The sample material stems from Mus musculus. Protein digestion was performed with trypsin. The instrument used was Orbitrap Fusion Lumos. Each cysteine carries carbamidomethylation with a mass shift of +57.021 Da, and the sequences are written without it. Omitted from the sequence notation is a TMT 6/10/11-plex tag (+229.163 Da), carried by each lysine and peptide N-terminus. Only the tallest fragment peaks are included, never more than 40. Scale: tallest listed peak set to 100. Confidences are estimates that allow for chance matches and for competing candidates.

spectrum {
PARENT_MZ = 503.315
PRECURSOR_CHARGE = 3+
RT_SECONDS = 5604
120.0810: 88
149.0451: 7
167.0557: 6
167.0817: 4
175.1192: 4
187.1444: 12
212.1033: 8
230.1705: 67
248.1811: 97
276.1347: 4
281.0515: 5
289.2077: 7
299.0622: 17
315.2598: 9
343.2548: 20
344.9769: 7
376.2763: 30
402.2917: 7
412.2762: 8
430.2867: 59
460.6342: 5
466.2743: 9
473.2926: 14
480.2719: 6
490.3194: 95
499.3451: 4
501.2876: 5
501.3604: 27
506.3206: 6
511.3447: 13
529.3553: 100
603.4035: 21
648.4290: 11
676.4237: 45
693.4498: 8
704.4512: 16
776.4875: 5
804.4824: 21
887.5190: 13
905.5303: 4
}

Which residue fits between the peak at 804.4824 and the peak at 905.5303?
The distance between the peaks is 101.0479, which fits the residue mass of threonine (T), 101.0477.

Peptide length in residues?
The peptide is 9 residues long.

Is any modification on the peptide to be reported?
No reportable modification.

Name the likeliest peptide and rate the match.
LSVFQTINK (confidence 99%)

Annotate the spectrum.
immonium F 120.0810
intact tag 230.1705
int FQ 276.1347
a1 315.2598
b1 343.2548
y1 376.2763
a2 402.2917
b2-18 412.2762
b2 430.2867
y2-17 473.2926
y2 490.3194
a3 501.3604
b3-18 511.3447
b3 529.3553
y3 603.4035
a4 648.4290
b4 676.4237
y4 704.4512
a5 776.4875
b5 804.4824
b6-18 887.5190
b6 905.5303

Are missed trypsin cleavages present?
The peptide contains none.

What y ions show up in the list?
y1, y2, y3 and y4.

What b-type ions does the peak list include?
b1, b2, b3, b4, b5 and b6.

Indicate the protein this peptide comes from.
Monocarboxylate transporter 1 (Slc16a1, P53986), residues 236 to 244.